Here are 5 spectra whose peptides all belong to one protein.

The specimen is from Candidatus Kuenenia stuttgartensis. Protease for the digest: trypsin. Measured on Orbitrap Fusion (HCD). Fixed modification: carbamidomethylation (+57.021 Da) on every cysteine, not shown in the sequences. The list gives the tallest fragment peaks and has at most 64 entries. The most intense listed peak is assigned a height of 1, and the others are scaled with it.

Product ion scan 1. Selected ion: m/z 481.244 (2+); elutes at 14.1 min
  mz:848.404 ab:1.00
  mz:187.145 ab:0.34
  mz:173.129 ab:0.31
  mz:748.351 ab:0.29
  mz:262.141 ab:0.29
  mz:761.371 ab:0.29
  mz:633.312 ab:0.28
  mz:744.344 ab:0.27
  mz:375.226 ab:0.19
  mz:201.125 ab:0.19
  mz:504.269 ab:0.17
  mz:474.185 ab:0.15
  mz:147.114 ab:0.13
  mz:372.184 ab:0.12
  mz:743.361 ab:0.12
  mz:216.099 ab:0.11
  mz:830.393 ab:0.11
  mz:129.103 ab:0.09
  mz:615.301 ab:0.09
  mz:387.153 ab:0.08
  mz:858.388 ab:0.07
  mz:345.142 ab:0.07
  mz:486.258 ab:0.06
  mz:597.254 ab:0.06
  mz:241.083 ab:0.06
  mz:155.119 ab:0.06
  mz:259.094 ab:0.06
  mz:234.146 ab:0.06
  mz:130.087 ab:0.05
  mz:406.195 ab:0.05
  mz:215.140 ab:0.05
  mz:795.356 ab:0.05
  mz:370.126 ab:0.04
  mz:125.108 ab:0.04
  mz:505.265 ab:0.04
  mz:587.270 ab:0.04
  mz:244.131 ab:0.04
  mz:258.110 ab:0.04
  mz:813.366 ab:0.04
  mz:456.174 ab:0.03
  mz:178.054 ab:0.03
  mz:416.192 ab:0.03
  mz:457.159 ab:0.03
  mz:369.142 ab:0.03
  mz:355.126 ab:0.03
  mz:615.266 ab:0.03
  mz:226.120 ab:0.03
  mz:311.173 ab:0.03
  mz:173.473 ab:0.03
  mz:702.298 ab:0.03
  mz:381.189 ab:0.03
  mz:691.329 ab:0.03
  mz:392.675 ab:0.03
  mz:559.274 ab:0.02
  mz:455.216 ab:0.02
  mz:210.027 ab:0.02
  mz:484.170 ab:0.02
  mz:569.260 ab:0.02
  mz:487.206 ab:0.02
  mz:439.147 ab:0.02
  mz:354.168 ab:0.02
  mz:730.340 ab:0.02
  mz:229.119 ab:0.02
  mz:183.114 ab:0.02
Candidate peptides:
1) LSQEEIDK [99%]
Labelled peaks:
m/z 848.404: y7
m/z 173.129: a2
m/z 262.141: y2
m/z 761.371: y6
m/z 633.312: y5
m/z 744.344: y6-NH3
m/z 375.226: y3
m/z 201.125: b2
m/z 504.269: y4
m/z 474.185: int(SQEE)
m/z 147.114: y1
m/z 372.184: y6-H2O^2+
m/z 743.361: y6-H2O
m/z 216.099: int(SQ)
m/z 830.393: y7-H2O
m/z 129.103: y1-H2O
m/z 615.301: y5-H2O
m/z 387.153: int(QEE)
m/z 345.142: int(SQE)
m/z 486.258: y4-H2O
m/z 241.083: int(EE-H2O)
m/z 259.094: int(EE)
m/z 130.087: y1-NH3
m/z 587.270: b5
m/z 244.131: y2-H2O
m/z 258.110: int(QE)
m/z 416.192: y7-NH3^2+
m/z 369.142: int(QEE-H2O)
m/z 311.173: b3-H2O
m/z 381.189: y6^2+
m/z 559.274: a5
m/z 569.260: b5-H2O
m/z 487.206: int(EEID)
m/z 229.119: int(ID)
m/z 183.114: b2-H2O

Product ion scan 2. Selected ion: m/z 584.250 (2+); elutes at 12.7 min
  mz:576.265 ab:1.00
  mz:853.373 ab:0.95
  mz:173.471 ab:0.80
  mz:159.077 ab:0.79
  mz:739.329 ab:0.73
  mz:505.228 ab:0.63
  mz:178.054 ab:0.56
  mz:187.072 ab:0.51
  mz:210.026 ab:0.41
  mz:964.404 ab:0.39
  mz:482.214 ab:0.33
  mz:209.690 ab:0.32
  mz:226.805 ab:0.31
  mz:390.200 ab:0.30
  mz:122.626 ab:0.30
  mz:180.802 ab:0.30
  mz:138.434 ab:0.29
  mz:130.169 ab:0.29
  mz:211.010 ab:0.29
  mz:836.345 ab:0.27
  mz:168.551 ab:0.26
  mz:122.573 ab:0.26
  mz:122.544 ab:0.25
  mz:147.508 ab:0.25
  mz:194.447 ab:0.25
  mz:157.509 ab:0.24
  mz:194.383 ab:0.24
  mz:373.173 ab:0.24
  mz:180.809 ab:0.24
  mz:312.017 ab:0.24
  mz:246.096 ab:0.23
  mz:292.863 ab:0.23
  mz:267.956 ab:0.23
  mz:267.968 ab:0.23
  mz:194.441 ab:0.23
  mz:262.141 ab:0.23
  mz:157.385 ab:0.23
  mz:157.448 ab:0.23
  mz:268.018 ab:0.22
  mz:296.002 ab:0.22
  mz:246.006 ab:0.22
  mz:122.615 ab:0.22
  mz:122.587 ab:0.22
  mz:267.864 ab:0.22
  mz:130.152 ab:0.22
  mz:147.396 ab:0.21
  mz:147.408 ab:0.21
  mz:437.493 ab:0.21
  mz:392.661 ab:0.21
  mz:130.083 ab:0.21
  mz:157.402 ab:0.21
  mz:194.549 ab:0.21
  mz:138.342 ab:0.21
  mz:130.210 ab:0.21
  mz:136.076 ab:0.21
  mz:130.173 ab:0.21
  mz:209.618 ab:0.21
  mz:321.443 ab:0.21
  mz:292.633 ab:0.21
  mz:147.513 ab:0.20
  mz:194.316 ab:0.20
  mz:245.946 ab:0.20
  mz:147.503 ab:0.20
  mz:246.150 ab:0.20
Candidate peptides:
1) DAQNYADQDK [99%]
Labelled peaks:
m/z 576.265: y5
m/z 853.373: y7
m/z 159.077: a2
m/z 739.329: y6
m/z 505.228: y4
m/z 187.072: b2
m/z 964.404: y8-NH3
m/z 482.214: y8-H2O^2+
m/z 390.200: y3
m/z 836.345: y7-NH3
m/z 373.173: y3-NH3
m/z 262.141: y2
m/z 136.076: imm. Y

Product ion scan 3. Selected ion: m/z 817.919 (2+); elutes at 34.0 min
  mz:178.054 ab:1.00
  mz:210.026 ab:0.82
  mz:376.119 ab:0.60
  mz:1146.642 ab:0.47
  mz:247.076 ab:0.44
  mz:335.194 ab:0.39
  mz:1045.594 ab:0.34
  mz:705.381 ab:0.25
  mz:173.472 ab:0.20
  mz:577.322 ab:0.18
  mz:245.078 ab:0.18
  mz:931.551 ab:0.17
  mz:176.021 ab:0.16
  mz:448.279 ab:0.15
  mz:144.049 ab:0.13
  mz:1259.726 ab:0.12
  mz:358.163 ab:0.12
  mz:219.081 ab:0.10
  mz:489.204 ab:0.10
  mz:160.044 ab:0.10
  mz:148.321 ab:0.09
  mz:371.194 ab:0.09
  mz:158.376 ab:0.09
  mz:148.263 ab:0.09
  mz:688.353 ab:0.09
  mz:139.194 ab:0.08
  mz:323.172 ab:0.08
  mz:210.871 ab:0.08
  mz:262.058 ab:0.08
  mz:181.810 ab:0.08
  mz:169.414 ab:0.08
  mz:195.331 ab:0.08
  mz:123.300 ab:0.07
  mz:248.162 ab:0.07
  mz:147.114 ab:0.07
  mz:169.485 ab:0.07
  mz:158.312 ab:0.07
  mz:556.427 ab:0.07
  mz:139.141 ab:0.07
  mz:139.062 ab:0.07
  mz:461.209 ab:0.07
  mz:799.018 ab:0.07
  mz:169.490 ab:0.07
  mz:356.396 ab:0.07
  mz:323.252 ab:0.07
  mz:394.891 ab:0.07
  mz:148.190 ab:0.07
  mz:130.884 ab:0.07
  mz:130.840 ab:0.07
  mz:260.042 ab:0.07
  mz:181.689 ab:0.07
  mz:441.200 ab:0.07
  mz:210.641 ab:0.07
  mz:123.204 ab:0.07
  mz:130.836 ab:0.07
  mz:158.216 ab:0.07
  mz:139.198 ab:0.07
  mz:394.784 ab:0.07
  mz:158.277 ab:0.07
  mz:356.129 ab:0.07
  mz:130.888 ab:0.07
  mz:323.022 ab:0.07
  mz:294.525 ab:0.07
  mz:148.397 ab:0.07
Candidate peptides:
1) MDELTNILQEISTK [99%]
Labelled peaks:
m/z 376.119: b3
m/z 1146.642: y10
m/z 247.076: b2
m/z 335.194: y3
m/z 1045.594: y9
m/z 705.381: y6
m/z 577.322: y5
m/z 931.551: y8
m/z 448.279: y4
m/z 1259.726: y11
m/z 358.163: int(DEL)
m/z 219.081: a2
m/z 489.204: b4
m/z 371.194: int(LQE)
m/z 688.353: y6-NH3
m/z 248.162: y2
m/z 147.114: y1
m/z 461.209: a4

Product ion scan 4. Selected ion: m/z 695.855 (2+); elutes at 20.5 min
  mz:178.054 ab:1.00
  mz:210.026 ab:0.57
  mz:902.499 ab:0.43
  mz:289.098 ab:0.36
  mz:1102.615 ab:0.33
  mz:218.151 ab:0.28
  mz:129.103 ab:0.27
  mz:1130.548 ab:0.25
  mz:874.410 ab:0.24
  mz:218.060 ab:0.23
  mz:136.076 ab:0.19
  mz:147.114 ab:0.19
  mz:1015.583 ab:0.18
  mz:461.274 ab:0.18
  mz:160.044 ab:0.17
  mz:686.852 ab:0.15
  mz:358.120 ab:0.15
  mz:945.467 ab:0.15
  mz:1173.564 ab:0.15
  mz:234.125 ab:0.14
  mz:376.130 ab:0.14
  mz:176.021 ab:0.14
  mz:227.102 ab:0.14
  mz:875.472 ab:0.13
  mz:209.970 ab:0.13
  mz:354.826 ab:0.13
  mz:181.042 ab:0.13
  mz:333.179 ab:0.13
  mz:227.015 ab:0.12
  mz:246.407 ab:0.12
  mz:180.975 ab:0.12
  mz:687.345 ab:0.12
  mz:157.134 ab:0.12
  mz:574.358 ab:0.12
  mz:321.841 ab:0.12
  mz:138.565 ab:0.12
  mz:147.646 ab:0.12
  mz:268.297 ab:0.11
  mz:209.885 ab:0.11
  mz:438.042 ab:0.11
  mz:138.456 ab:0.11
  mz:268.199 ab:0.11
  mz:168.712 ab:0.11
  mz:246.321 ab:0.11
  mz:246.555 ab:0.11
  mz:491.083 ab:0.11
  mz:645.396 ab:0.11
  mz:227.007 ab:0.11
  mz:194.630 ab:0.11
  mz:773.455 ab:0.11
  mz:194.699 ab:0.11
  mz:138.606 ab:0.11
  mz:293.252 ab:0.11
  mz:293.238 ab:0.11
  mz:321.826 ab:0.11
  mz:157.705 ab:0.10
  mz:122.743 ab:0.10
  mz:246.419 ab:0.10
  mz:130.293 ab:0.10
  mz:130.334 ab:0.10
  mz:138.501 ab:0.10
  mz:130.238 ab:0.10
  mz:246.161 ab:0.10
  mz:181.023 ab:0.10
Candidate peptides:
1) CGASIEQALKDAK [99%]
Labelled peaks:
m/z 902.499: y8
m/z 289.098: b3
m/z 1102.615: y10
m/z 218.151: y2
m/z 129.103: y1-H2O
m/z 218.060: b2
m/z 147.114: y1
m/z 1015.583: y9
m/z 461.274: y4
m/z 686.852: prec-H2O^2+
m/z 358.120: b4-H2O
m/z 1173.564: b11
m/z 376.130: b4
m/z 333.179: y3
m/z 687.345: prec-NH3^2+
m/z 574.358: y5
m/z 645.396: y6
m/z 773.455: y7

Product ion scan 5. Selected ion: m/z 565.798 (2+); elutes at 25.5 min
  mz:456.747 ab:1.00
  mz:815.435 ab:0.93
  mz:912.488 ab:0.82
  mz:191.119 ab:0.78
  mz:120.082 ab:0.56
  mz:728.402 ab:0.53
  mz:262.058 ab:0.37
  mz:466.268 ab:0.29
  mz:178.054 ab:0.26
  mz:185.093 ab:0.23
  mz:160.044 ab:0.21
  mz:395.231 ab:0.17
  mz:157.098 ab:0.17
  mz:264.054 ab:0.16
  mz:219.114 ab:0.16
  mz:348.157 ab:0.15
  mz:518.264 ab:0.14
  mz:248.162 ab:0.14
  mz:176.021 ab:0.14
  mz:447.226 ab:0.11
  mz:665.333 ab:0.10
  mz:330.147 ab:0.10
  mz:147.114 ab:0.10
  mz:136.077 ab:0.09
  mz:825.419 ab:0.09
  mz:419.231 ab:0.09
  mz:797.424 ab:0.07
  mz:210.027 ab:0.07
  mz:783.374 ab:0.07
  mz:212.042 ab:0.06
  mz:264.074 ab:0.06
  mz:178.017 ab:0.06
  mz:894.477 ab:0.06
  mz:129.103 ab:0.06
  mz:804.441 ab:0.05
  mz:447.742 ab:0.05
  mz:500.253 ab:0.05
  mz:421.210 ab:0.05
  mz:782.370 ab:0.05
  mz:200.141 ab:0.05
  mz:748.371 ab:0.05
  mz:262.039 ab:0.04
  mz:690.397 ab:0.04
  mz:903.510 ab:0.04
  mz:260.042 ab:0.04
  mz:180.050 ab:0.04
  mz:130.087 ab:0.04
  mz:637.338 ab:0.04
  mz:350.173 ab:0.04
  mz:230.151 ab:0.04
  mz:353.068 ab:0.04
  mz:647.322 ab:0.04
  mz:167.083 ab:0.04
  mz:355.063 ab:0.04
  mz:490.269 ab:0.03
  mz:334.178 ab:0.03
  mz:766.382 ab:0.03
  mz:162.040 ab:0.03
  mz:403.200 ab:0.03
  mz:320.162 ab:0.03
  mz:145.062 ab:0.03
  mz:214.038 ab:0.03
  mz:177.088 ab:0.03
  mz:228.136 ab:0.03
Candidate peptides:
1) AFPSYVAFTK [99%]
Labelled peaks:
m/z 456.747: y8^2+
m/z 815.435: y7
m/z 912.488: y8
m/z 191.119: a2
m/z 120.082: imm. F
m/z 728.402: y6
m/z 466.268: y4
m/z 185.093: int(PS)
m/z 395.231: y3
m/z 157.098: int(PS-CO)
m/z 219.114: b2
m/z 348.157: int(PSY)
m/z 518.264: int(PSYVA)
m/z 248.162: y2
m/z 447.226: int(PSYV)
m/z 665.333: b6
m/z 330.147: int(PSY-H2O)
m/z 147.114: y1
m/z 136.077: imm. Y
m/z 419.231: int(VAFT)
m/z 797.424: y7-H2O
m/z 894.477: y8-H2O
m/z 129.103: y1-H2O
m/z 447.742: y8-H2O^2+
m/z 421.210: int(SYVA)
m/z 130.087: y1-NH3
m/z 637.338: a6
m/z 350.173: int(SYV)
m/z 230.151: y2-H2O
m/z 647.322: b6-H2O
m/z 167.083: int(PS-H2O)
m/z 334.178: int(YVA)
m/z 403.200: b4
m/z 320.162: int(AFT)

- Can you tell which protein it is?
  Chaperone protein DnaK (hsp70, Q1Q6N6, Kuenenia stuttgartiensis).

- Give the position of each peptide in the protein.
  AFPSYVAFTK (39-48), CGASIEQALKDAK (292-304), LSQEEIDK (483-490), DAQNYADQDK (494-503), MDELTNILQEISTK (564-577).

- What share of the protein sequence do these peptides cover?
  They account for 55 of the protein's 622 residues (9%).